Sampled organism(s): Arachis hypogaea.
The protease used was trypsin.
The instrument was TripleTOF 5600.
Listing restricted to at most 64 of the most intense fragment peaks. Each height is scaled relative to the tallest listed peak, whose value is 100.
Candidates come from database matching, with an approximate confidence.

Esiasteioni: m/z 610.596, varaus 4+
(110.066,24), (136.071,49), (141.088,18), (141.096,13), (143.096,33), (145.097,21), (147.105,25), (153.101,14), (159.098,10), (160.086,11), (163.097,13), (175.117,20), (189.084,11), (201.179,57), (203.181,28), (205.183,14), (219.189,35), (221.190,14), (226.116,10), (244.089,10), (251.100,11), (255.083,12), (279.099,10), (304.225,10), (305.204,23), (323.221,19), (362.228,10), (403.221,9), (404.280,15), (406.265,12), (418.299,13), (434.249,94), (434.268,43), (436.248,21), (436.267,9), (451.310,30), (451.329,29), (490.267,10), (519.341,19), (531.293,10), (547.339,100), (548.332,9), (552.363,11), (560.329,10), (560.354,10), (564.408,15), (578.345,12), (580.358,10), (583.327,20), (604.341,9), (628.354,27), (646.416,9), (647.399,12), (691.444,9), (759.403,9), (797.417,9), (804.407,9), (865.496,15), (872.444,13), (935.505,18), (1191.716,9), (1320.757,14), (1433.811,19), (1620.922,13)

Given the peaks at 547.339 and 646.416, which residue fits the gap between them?
The two peaks differ by 99.077; this matches valine (V), residue mass 99.068.

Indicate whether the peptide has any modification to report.
Yes: an iTRAQ 8-plex tag on the N-terminus and an iTRAQ 8-plex tag on K16.

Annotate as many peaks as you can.
a1 (406.265) | b1 (434.249) | y1 (451.310) | a2 (519.341) | b2 (547.339) | y2 (564.408) | b3 (646.416) | b6 (935.505) | y7 (1191.716) | y8 (1320.757) | y9 (1433.811)

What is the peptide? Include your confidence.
{"[+304.2054]-ELVSSDALENEREVLK[+304.2054]": "99%"}

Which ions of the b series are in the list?
b1, b2, b3 and b6.